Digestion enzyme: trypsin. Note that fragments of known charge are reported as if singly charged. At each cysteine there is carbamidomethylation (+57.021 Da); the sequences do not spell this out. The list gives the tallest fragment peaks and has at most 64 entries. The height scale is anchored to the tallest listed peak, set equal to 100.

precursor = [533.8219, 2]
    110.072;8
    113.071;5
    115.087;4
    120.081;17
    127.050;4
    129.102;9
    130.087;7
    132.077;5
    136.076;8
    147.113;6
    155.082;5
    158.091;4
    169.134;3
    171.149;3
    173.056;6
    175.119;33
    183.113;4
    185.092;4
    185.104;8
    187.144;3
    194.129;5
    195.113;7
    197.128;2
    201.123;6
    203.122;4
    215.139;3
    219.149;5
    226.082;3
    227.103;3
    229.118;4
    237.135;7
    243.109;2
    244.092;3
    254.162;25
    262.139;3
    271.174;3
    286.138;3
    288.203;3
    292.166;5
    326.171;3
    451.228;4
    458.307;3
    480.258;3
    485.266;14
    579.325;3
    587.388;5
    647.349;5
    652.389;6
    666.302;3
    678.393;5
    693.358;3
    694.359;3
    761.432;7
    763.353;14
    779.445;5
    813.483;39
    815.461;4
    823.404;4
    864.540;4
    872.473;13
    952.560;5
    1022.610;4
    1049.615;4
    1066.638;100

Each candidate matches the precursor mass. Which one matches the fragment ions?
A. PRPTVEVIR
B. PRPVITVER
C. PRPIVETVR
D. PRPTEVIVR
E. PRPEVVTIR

Answer: E (PRPEVVTIR). The b and y ion matches total 5 for A, 3 for B, 3 for C, 3 for D and 9 for E.

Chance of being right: 0.99
What each peak is: 175.12 y1 | 288.20 y2 | 587.39 y5 | 813.48 y7 | 254.16 b2 | 480.26 b4 | 579.33 b5 | 678.39 b6 | 779.45 b7 | 158.09 y1-NH3 | 271.17 y2-NH3 | 952.56 y8-NH3 | 237.14 b2-NH3 | 761.43 b7-H2O | 1066.64 parent | 326.17 internal PEV